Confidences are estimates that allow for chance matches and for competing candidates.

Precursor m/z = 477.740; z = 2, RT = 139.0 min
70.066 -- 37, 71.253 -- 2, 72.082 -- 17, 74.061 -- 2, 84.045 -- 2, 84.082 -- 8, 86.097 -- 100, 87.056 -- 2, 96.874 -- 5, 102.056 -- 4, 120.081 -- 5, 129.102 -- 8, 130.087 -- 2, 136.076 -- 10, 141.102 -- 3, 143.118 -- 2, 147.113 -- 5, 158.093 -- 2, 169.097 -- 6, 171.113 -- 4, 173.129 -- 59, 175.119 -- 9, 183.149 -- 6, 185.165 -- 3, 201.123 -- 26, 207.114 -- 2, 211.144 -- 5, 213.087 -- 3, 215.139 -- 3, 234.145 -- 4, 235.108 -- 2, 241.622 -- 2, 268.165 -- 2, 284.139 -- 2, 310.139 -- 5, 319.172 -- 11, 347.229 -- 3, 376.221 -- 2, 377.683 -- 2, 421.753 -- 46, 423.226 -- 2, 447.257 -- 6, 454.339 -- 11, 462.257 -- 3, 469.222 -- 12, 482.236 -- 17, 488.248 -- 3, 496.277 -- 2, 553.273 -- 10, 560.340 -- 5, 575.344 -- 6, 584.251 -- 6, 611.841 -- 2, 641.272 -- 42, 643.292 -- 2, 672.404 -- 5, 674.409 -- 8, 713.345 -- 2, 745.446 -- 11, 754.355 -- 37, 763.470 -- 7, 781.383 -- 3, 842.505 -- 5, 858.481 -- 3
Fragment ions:
175.119 y1 +R
469.222 y3 +YM
584.251 y4 +D
641.272 y5 +G
754.355 y6 +I
377.683 y6^2
201.123 b2 +SL
158.093 y1-NH3
173.129 a2
143.118 internal IG-CO
171.113 internal IG
86.097 imm L/I
136.076 imm Y
Leading candidate: SLIGDYMR (confident, 98%)
Mods: none; Molecular formula: C41H67N11O13S; Monoisotopic mass: 953.4641 Da; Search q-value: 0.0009; Order not shown by the fragments: S1-L2, Y6-M7
Further peaks fit a co-eluting peptide: LPAVIDLSK [z=2] - y1 147.113, b2 211.144, y2 234.145, y3 347.229, y4 462.257, y5 575.344, y6 674.409, y7 745.446

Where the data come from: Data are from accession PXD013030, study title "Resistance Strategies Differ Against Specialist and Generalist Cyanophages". Conditions of this sample: organism: Synechococcus; treatment: cyanophage infection. The sample was digested using trypsin. Spectra were recorded on Q Exactive using HCD fragmentation.